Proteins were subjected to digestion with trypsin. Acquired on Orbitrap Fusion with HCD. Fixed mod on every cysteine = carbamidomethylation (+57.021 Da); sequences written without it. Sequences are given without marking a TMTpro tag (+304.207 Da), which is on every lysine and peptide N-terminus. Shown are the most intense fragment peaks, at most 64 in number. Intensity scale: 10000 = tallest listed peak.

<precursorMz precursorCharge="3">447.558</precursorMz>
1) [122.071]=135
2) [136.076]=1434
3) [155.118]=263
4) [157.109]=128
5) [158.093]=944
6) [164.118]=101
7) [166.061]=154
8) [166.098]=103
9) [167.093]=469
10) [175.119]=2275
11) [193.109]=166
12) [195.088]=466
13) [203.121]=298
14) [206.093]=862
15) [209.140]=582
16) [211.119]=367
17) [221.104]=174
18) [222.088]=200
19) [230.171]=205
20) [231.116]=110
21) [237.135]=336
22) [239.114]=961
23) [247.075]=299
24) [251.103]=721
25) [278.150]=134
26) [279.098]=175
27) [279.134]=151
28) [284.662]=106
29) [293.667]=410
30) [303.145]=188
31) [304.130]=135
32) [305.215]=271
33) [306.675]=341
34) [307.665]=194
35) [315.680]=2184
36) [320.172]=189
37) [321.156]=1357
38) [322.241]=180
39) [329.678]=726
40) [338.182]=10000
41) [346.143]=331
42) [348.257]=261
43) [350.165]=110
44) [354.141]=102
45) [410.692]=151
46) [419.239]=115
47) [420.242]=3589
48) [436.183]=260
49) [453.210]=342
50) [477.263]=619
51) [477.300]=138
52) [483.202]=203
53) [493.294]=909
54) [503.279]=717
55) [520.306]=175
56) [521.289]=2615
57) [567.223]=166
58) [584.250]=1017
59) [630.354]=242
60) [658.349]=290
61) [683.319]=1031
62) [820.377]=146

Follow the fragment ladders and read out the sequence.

Taking the precursor at m/z 447.558 with its charge of 3+, we get a neutral mass of 1339.652 Da.

From the C-terminus, the y series, with water plus one proton (19.018) as its origin:
y1 175.119: +156.101 = R
y2 338.182: +163.063 = Y
y3 453.210: +115.028 = D
y4 584.250: +131.040 = M
y5 683.319: +99.069 = V
y6 820.377: +137.058 = H
Mass difference, last y ion to MH+: 520.28 = a gap consistent with D + T, or E + S, after taking off the terminal +304.21

b series, read from the N-terminus, starting from a proton (1.007):
b1 420.242: +419.235 = D with the terminal +304.21
b2 521.289: +101.047 = T
b3 658.349: +137.060 = H

Calculated mass 1339.652 Da; matched peptide DTHVMDYR.

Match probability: 99%
Labelled peaks: 175.119: y1 +R, 338.182: y2 +Y, 453.210: y3 +D, 584.250: y4 +M, 683.319: y5 +V, 820.377: y6 +H, 410.692: y6++, 420.242: b1 +D, 521.289: b2 +T, 658.349: b3 +H, 329.678: b3++, 157.109: y1-H2O, 158.093: y1-NH3, 320.172: y2-H2O, 321.156: y2-NH3, 436.183: y3-NH3, 567.223: y4-NH3, 503.279: b2-H2O, 493.294: a2, 630.354: a3, 203.121: int VM-CO, 209.140: int HV-CO, 211.119: int TH-CO, 221.104: int TH-H2O, 231.116: int VM, 237.135: int HV, 239.114: int TH, 247.075: int MD, 251.103: int DY-CO, 279.098: int DY, 346.143: int VMD, 483.202: int HVMD, 136.076: immonium Y, 305.215: whole tag